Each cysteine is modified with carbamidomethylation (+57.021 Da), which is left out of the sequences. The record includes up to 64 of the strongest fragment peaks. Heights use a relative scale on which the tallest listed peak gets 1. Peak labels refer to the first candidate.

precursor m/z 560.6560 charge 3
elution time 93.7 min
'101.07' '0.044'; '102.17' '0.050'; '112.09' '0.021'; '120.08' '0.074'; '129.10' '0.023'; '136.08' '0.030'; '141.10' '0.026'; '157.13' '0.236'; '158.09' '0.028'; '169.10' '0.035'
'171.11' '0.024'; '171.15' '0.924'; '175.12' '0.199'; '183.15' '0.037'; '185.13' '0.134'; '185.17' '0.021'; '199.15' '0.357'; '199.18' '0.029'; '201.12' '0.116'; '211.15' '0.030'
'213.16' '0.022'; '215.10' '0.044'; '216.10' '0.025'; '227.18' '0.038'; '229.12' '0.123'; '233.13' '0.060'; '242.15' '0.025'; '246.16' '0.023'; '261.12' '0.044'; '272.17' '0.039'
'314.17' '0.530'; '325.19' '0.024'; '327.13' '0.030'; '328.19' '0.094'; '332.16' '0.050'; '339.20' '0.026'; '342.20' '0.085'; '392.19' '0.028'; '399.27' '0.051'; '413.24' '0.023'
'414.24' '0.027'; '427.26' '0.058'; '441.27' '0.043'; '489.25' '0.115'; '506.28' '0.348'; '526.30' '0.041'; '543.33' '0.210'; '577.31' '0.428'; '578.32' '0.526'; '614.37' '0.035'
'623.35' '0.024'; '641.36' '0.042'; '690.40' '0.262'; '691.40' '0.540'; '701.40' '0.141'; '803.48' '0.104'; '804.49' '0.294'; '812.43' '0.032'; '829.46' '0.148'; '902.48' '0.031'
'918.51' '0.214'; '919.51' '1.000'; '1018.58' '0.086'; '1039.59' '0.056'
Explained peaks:
ion	m/z
y1	175.12
y5	543.33
y5++	272.17
y6	614.37
y7	701.40
y8	829.46
y10	1039.59
b2	185.13
b7	641.36
y1-NH3	158.09
y5-NH3	526.30
y8-NH3	812.43
b7-H2O	623.35
a2	157.13
LGA internal	242.15
NPL internal	325.19
PLQ internal	339.20
Imm-Q	101.07
Imm-R-NH3	112.09
Sequences that fit:
1) AILGATNPLQSAPGTIR, firm, 99%
Elemental formula: C73H126N22O23
Theoretical neutral mass: 1678.9366 Da
Matched intensity: 17%
Bonds covered: 7 of 16
From protein: Nucleoside diphosphate kinase (YNK1, Q5AG68)

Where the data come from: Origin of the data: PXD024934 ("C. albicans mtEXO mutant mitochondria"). Organism of origin: Candida albicans. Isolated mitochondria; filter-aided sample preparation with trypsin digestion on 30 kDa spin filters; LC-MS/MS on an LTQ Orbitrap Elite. Sample conditions: material: isolated mitochondria; extract: FASP trypsin digest. Digested with trypsin. Spectra from LTQ Orbitrap Elite, fragmentation method HCD.